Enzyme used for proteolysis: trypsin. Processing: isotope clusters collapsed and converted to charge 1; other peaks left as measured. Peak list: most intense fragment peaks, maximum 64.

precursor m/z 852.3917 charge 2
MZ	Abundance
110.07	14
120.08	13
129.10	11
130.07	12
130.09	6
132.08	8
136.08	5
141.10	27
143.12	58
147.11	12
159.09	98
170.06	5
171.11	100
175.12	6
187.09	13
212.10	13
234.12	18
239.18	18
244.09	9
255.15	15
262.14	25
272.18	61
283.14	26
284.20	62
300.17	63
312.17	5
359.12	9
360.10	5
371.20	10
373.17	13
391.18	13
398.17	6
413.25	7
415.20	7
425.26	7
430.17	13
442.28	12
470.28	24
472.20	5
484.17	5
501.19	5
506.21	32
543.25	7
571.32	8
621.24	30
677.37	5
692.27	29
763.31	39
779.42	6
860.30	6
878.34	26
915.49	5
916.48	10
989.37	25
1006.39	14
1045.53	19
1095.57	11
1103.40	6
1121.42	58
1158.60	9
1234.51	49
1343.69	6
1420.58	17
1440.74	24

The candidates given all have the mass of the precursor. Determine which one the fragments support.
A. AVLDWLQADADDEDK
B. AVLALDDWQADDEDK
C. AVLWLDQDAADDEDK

C, namely AVLWLDQDAADDEDK. How many b and y ions does each candidate match? 11 for A, 11 for B and 15 for C.

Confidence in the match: 99%
Identified fragments: 129.10: y1-H2O+; 130.09: y1-NH3+; 143.12: a2+; 147.11: y1+; 159.09: immonium W; 171.11: b2+; 244.09: int DQ; 262.14: y2+; 272.18: int LW-CO; 284.20: b3+; 300.17: int LW; 359.12: int DQD; 360.10: int DDE; 373.17: y3-H2O+; 391.18: y3+; 413.25: int LWL; 415.20: int WLD; 442.28: a4+; 470.28: b4+; 472.20: int LDQD; 506.21: y4+; 621.24: y5+; 692.27: y6+; 763.31: y7+; 878.34: y8+; 989.37: y9-NH3+; 1006.39: y9+; 1121.42: y10+; 1234.51: y11+; 1420.58: y12+